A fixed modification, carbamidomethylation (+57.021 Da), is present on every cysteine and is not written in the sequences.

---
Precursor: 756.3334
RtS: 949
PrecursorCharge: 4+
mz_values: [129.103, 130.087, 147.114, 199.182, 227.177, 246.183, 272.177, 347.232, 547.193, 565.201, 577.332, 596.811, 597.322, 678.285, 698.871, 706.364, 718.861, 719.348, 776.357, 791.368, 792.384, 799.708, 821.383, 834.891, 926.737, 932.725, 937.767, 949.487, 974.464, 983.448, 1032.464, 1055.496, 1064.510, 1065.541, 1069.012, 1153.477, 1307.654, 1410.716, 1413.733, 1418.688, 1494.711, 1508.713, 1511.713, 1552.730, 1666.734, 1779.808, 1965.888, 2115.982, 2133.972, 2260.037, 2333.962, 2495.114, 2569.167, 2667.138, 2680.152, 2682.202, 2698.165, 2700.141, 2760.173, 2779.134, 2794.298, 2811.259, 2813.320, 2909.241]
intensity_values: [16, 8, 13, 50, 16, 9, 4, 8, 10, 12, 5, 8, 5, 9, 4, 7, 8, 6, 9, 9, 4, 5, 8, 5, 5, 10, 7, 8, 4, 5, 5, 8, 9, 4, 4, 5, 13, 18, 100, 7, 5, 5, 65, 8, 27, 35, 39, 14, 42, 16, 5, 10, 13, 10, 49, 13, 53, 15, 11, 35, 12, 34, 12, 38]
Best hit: ILEGDHGS[Phospho]PAGEIDDEDKDKDETETVK [99%]
Precursor mass error: +2.3 ppm | Explained intensity: 57% | Bond coverage: 18 of 26 | Species: Mus musculus
Annotation: [(2698.165, "y25-H3PO4"), (199.182, "a2"), (2133.972, "y19"), (1965.888, "y17"), (2909.241, "y26"), (2779.134, "y25-NH3"), (1779.808, "y15"), (2811.259, "y26-H3PO4"), (1666.734, "y14"), (227.177, "b2"), (129.103, "y1-H2O"), (2260.037, "y21-H3PO4"), (2115.982, "y19-H2O"), (147.114, "y1"), (1307.654, "y11"), (2569.167, "y24-H3PO4"), (932.725, "y25^3+"), (2667.138, "y24"), (246.183, "y2"), (791.368, "b8-H3PO4"), (1064.510, "y9"), (776.357, "y13^2+"), (821.383, "y7"), (347.232, "y3"), (596.811, "y10^2+"), (130.087, "y1-NH3"), (949.487, "y8"), (1418.688, "y12-H2O"), (706.364, "y6"), (577.332, "y5"), (983.448, "y17^2+")]

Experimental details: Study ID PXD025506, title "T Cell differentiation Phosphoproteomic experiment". Sampled organism(s): Mus musculus. Recorded for this sample: strain: D10.G4.1 T cell line; material: CD4+ T cells; time: 10 min; medium: RPMI 1640 with 10% fetal bovine serum and IL-2; extract: Fe-NTA phosphopeptide enrichment of tryptic digest. Proteins were subjected to digestion with trypsin. Note that the instrument was Q Exactive HF.